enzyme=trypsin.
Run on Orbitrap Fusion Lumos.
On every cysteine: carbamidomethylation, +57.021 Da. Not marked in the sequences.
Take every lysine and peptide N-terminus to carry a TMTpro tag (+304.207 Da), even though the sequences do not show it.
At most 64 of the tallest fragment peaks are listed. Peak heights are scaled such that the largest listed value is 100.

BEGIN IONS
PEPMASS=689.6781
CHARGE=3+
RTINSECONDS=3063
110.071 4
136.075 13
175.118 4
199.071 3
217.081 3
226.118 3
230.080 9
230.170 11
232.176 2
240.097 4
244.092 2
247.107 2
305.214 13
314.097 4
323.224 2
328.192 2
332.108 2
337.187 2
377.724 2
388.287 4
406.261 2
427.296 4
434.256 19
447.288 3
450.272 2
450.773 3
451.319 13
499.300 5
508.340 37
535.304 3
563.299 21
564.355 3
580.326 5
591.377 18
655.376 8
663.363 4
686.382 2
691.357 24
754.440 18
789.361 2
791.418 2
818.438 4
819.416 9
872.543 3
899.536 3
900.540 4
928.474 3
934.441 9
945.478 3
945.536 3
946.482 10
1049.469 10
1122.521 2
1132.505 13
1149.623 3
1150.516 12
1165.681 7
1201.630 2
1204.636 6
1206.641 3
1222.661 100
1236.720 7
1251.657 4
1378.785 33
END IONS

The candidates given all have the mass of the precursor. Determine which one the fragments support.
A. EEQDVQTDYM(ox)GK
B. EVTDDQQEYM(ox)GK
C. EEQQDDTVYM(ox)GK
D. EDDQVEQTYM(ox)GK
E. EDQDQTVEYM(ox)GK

EEQQDDTVYM(ox)GK, listed as C.

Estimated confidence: near certain, 99%
Fragment matches: y2+ 508.340 | b3+ 691.357 | b2+ 563.299 | b1+ 434.256 | y4-CH4SO+ 754.440 | y3-CH4SO+ 591.377 | y1+ 451.319 | imm. Y 136.075 | b7-H2O+ 1132.505 | whole tag 305.214 | b7+ 1150.516 | b6+ 1049.469 | b5+ 934.441 | b4+ 819.416 | y3+ 655.376 | internal DDT-H2O 314.097 | a3+ 663.363 | y4+ 818.438 | a2+ 535.304 | a1+ 406.261 | internal DDT 332.108 | y3++ 328.192 | a4+ 791.418 | a7+ 1122.521